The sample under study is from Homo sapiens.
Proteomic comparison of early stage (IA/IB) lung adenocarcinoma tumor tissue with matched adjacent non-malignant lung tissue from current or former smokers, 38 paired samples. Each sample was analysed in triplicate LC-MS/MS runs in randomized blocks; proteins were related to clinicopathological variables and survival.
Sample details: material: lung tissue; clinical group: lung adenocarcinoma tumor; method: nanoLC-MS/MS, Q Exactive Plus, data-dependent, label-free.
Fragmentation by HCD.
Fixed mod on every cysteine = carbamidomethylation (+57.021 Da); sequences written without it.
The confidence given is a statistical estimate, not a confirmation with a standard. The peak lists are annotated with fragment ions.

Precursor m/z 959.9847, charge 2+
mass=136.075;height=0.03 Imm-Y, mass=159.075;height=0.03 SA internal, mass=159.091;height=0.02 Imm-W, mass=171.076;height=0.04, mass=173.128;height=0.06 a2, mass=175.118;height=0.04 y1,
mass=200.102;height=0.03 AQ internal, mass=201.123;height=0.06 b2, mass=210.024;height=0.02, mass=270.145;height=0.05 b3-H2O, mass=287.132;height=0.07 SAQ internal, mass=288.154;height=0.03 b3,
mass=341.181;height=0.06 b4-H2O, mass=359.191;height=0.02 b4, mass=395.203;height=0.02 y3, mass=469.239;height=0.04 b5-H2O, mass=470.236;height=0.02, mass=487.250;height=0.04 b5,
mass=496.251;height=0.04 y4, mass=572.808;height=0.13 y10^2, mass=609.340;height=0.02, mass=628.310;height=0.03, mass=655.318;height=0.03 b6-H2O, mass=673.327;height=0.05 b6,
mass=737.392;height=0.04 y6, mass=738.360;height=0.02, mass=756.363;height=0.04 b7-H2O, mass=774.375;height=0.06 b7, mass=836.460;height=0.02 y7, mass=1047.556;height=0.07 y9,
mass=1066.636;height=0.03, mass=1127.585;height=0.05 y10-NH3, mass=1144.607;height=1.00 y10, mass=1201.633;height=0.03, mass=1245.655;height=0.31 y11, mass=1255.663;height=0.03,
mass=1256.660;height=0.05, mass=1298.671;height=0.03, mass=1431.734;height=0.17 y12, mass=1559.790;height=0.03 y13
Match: SLSAQWTPPNVQLTGYR as its M+1 isotope, 0.90
Formula: C86H132N24O26; Monoisotopic mass: 1916.9745 Da; Explained intensity: 89%; From protein: Fibronectin (FN1, P02751); Protein positions: 1828-1844; Organism: Homo sapiens